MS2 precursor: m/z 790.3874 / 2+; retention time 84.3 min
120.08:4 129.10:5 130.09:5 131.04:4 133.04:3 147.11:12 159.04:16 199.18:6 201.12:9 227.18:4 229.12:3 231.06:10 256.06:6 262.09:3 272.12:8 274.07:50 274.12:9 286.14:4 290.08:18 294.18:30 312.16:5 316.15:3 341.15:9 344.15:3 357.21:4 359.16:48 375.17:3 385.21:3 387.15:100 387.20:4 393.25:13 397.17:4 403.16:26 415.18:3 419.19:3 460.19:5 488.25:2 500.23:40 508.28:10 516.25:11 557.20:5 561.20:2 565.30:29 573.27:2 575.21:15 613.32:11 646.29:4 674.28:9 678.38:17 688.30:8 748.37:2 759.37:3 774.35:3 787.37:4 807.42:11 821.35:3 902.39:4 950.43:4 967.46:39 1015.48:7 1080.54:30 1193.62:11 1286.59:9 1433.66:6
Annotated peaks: 387.15 is b3+, 274.07 is b2+, 359.16 is a3+, 500.23 is b4+, 967.46 is y8+, 1080.54 is y9+, 294.18 is y2+, 565.30 is y5+, 403.16 is IC[+57.0215]E internal, 290.08 is C[+57.0215]E internal, 678.38 is y6+, 159.04 is b1+, 393.25 is y3+, 147.11 is y1+, 1193.62 is y10+, 516.25 is IIC[+57.0215]E internal, 807.42 is y7+, 613.32 is b5+, 508.28 is y4+, 201.12 is DI-CO internal, 1286.59 is b11+, 274.12 is IC[+57.0215] internal, 272.12 is GDV internal, 1015.48 is b8+, 256.06 is b2-H2O+, 199.18 is II-CO internal, 1433.66 is b12+, 129.10 is y1-H2O+, 130.09 is y1-NH3+, 460.19 is C[+57.0215]EIG internal, 227.18 is II internal, 286.14 is IGD internal, 387.20 is IIC[+57.0215] internal, 131.04 is a1+, 120.08 is imm(F), 902.39 is b7+, 950.43 is y8-NH3+, 385.21 is IGDV internal, 133.04 is imm(C(cam)), 229.12 is DI internal, 262.09 is C[+57.0215]E-CO internal, 419.19 is GDVF internal, 415.18 is EIGD internal
Candidate: [+43.0058]-DDIIIC[+57.0215]EIGDVFK
Match confidence: confident, 99%
Chemical formula: C69H110N16O24S | Theoretical neutral mass: 1578.7600 Da | Precursor error: +0.2 ppm | Intensity explained: 86% | Bond coverage: 12 of 12 | Protein match: Sorting and assembly machinery component 50 homolog (SAMM50, Q9Y512) | Location: 60-72 | Organism: Homo sapiens | Precursor neutral mass: 1578.760 Da

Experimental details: Origin (species): Homo sapiens. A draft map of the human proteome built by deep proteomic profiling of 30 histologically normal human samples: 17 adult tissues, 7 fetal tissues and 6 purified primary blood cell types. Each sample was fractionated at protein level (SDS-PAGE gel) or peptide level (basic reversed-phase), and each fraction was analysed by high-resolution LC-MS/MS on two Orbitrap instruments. Sample details: clinical group: histologically normal; time: adult; material: monocytes; extract: basic reversed-phase peptide fractionation; method: basic reversed-phase fractionation, LTQ Orbitrap Elite; fraction: 10. For digestion, trypsin was used. Fragmentation was done with HCD.